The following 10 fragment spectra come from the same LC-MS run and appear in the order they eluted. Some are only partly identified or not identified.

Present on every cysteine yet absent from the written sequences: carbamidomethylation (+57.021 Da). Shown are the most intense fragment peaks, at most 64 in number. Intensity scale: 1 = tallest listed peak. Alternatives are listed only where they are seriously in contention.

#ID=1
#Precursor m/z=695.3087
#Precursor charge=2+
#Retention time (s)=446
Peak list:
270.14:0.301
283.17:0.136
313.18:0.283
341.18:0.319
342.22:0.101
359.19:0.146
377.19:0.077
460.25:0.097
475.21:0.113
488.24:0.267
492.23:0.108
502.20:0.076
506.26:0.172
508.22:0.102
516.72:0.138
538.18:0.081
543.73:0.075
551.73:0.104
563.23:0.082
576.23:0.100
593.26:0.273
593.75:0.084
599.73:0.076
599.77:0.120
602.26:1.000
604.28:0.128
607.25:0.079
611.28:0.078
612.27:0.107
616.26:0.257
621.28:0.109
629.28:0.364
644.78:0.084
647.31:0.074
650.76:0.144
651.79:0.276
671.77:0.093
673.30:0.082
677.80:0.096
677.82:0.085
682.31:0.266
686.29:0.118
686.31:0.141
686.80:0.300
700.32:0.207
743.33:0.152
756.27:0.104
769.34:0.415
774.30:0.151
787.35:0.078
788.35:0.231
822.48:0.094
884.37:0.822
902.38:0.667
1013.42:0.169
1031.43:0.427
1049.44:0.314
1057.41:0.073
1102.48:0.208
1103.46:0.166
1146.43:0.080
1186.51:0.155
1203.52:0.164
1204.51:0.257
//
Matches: unassigned
Measured neutral mass: 1388.603 Da

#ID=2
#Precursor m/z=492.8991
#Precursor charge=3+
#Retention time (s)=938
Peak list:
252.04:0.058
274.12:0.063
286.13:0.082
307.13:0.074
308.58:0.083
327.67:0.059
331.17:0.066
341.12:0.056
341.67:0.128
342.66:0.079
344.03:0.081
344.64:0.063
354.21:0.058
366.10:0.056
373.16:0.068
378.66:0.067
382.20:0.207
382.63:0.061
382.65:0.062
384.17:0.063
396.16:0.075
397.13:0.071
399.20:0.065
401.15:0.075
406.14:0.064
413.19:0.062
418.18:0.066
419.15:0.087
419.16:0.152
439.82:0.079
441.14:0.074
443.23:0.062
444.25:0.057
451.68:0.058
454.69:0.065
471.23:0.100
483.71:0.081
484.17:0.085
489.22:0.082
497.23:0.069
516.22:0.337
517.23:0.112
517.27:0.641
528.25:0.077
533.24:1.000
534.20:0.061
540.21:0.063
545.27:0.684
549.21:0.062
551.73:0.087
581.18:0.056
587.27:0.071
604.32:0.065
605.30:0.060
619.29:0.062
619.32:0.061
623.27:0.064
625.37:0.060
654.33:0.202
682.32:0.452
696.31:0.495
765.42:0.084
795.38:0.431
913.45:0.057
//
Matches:
1) QT(-18.01)LGYHVYPTCR: 35%
Measured neutral mass: 1475.675 Da
Labelled peaks: b6++ 341.67; a4 354.21; b4 382.20; y3-H2O 418.18; y3-NH3 419.16; int(LGYH) 471.23; y4-NH3 516.22; a5 517.27; b5-NH3 528.25; y4 533.24; b5 545.27; a6 654.33; b6 682.32; y5 696.31; y6 795.38

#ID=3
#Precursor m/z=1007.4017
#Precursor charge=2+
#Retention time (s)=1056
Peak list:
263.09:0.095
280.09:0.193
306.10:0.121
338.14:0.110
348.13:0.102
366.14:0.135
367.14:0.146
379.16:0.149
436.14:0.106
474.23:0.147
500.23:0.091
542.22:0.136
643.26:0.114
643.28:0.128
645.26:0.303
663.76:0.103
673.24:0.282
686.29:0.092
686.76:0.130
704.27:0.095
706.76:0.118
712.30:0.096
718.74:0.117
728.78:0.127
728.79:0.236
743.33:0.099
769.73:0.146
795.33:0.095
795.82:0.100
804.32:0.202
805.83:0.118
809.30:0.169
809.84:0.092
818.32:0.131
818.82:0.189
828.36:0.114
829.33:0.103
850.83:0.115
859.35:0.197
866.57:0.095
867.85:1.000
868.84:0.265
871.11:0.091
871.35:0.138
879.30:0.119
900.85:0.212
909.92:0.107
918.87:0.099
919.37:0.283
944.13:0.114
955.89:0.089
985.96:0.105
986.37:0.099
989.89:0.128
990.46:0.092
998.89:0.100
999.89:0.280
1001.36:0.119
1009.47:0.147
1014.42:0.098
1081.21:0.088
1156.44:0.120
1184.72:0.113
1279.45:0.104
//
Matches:
1) FGNCGHPTEDQQTYVTC: 60%
Measured neutral mass: 2012.789 Da
Labelled peaks: y2 280.09; y3 379.16; y4 542.22; y5 643.28; a6 645.26; b6 673.24; b12++ 686.29; b14++ 818.32; b14++ M+1 818.82; b15-NH3++ 859.35; b15++ 867.85; b8 871.35; parent-NH3++ 998.89; y8 1014.42

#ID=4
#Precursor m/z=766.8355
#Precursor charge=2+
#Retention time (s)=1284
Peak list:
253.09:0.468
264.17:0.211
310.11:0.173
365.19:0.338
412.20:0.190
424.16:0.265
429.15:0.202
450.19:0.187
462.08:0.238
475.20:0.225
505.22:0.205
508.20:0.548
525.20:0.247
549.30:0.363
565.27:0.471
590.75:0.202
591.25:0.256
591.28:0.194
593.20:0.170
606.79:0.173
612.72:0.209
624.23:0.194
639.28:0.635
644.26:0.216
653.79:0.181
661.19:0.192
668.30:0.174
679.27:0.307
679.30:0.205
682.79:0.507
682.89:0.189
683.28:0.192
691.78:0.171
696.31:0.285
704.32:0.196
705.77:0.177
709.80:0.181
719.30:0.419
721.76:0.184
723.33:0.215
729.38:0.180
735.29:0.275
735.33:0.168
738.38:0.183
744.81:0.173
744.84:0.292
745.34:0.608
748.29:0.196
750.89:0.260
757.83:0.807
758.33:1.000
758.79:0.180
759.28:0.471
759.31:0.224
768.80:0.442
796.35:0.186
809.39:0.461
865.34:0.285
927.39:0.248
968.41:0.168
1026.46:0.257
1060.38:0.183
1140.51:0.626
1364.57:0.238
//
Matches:
1) PASHDSELMASMTR: 85%
Mods: none; Measured neutral mass: 1531.656 Da
Labelled peaks: b5 508.20; y5 565.27; y11++ 639.28; y12++ 682.79; y6 696.31; y13-NH3++ 709.80; parent-H2O++ 757.83; parent-NH3++ 758.33; y7 809.39; b9 968.41; y10 1140.51; y12 1364.57

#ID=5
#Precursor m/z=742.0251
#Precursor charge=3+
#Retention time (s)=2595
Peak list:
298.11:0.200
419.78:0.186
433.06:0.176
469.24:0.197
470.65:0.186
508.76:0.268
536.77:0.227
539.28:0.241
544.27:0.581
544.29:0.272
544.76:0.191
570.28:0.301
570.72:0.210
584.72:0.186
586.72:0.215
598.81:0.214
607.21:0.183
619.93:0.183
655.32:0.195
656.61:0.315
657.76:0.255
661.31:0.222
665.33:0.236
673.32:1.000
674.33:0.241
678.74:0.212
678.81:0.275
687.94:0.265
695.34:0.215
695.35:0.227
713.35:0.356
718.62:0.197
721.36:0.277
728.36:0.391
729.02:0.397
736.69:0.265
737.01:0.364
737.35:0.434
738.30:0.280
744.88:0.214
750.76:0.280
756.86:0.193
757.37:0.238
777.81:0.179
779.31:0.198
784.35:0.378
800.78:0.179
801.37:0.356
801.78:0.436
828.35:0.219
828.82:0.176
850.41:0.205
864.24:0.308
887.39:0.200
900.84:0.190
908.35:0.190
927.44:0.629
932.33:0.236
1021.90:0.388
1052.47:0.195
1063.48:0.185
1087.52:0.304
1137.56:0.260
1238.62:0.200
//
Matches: no reliable match
Measured neutral mass: 2223.053 Da

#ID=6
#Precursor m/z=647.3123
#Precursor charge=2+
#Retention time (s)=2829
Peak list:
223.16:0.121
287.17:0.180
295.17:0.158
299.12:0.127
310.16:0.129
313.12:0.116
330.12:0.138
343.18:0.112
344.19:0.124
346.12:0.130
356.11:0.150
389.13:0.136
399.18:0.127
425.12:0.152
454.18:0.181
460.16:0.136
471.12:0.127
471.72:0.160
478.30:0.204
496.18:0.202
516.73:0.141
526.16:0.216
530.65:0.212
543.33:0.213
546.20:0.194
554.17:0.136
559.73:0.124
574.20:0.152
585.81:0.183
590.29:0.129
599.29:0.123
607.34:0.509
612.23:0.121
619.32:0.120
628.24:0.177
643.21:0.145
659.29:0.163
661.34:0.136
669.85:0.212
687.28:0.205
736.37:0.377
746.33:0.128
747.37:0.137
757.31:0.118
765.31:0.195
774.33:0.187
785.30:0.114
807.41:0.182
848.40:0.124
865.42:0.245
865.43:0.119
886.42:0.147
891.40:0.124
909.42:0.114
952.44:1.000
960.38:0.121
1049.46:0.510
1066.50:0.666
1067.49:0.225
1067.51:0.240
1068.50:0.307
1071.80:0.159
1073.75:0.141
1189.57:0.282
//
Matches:
1) NLNSEEEALFK: 99%
Mods: none; Measured neutral mass: 1292.610 Da
Labelled peaks: y5-H2O++ 295.17; y4 478.30; y10++ 590.29; y5 607.34; a6 659.29; b6 687.28; y6 736.37; y7-NH3 848.40; y7 865.43; y8 952.44; y9-NH3 1049.46; y9 1066.50

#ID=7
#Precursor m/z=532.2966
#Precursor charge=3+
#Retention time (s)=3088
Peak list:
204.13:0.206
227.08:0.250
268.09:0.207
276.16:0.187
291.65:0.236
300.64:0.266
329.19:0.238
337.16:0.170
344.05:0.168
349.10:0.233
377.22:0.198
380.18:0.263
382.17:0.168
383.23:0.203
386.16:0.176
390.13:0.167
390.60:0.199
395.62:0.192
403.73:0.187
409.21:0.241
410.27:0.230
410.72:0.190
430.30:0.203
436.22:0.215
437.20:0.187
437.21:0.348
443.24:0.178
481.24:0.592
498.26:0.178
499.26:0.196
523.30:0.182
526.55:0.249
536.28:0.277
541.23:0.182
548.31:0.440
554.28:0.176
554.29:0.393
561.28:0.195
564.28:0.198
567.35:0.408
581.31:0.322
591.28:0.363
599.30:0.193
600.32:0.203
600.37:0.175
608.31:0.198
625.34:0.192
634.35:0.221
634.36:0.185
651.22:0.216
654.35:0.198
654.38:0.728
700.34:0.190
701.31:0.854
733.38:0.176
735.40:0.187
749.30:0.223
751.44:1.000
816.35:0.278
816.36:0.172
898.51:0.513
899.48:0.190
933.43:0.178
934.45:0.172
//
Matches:
1) T(-18.01)SQSLVVFPSHLLGK: 35%
2) TSQS(-18.01)LVVFPSHLLGK: 25%
3) TS(-18.01)QSLVVFPSHLLGK: 25%
Positional isomers that this scan does not fully resolve.
Measured neutral mass: 1593.868 Da
Labelled peaks (best match): y2 204.13; b4 386.16; y4 430.30; b5-H2O 481.24; b5 499.26; y5 567.35; y6 654.38; y7 751.44; y8 898.51

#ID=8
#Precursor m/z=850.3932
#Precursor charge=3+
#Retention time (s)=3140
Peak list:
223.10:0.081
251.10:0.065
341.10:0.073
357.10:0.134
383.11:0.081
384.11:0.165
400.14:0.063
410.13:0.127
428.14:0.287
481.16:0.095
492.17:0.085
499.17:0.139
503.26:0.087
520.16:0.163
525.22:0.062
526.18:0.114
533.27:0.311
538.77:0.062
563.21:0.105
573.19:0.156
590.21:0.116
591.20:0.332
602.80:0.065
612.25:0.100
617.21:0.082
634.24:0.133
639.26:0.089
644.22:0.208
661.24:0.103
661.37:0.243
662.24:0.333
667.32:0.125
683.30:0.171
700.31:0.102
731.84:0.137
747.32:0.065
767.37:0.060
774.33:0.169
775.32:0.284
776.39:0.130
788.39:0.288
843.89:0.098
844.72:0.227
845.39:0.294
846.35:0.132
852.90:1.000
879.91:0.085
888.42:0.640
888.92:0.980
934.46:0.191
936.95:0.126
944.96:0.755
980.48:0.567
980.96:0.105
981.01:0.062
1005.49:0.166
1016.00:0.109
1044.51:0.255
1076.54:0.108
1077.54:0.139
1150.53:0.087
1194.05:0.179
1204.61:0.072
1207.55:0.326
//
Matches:
1) YSND(-18.01)GAALAELEEQAASADKPNFR: 80%
2) YS(-18.01)NDGAALAELEEQAASADKPNFR: 5%
Positional isomers that this scan does not fully resolve.
Measured neutral mass: 2548.158 Da
Labelled peaks (best match): a2 223.10; b2 251.10; y9++ 503.26; y4 533.27; y10++ 538.77; b6-NH3 573.19; b6 590.21; y11++ 602.80; b7-NH3 644.22; b7 661.24; y5 661.37; y12++ 667.32; y13++ 731.84; b8 774.33; y6 776.39; y14++ 788.39; y15-H2O++ 843.89; parent-NH3+++ 844.72; y15++ 852.90; y16-NH3++ 879.91; y16++ 888.42; y16++ M+1 888.92; y8 934.46; y17++ 944.96; y18++ 980.48; y9 1005.49; y19++ 1016.00; y20++ 1044.51; y10 1076.54; y10 M+1 1077.54

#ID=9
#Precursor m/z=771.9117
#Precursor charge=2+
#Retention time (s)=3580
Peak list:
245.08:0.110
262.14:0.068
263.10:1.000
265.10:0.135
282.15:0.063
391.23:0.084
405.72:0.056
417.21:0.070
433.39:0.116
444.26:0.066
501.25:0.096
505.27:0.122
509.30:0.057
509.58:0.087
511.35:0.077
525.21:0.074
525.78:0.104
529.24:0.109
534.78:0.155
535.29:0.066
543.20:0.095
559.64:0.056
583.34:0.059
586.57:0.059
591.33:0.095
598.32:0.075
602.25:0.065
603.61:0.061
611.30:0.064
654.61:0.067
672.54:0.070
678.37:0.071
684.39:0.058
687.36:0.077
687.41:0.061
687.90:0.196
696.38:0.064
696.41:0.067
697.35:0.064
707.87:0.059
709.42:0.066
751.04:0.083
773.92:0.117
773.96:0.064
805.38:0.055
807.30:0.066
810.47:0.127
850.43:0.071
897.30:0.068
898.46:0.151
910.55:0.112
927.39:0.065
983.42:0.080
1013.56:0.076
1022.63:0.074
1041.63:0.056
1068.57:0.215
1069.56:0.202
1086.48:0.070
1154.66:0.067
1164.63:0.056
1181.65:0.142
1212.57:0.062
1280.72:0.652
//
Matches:
1) EEIKPVMALGIVPM(+15.99): 45%
2) EEIKPVMALGLVPM(+15.99): 10%
The sequence fits with Ile and with Leu.
Measured neutral mass: 1541.809 Da
Labelled peaks (best match): y2 263.10; b10-H2O++ 525.78; b10++ 534.78; b11++ 591.33; b6-H2O 678.37; b6 696.38; b8 898.46; b10 1068.57; b11-NH3 1164.63; b11 1181.65; b12 1280.72

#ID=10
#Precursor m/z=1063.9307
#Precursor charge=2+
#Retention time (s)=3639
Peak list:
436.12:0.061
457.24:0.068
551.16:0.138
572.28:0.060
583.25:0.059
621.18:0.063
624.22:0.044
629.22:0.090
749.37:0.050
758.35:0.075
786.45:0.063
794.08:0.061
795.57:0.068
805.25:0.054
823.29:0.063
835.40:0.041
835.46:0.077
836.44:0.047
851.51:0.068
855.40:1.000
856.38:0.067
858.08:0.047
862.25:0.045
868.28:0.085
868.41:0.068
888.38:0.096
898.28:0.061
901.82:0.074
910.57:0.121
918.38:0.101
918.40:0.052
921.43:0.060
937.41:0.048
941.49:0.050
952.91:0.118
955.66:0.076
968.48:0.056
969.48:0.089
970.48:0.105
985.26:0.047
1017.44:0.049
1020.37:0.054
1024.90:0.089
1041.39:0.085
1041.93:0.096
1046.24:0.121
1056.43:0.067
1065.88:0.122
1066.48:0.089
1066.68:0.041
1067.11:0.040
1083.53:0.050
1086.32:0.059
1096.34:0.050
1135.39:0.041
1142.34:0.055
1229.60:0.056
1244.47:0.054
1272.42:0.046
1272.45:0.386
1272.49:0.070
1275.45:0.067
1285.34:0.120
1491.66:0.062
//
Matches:
1) MCGSDSEMFNIPWDNPAR: 90%
Mods: only the fixed ones; Measured neutral mass: 2125.847 Da
Labelled peaks: b4 436.12; y4 457.24; b5 551.16; y5 572.28; y6 758.35; y7 855.40; b8 898.28; y16++ 918.40; y8 968.48; b10-NH3 1142.34; y10 1229.60; a11 1244.47; b11 1272.45

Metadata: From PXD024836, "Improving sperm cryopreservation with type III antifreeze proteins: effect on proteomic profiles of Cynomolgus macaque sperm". Conditions of this sample: organism: Macaca fascicularis; material: sperm. Peptides were generated by digestion with trypsin. What were the spectra measured on? timsTOF Pro.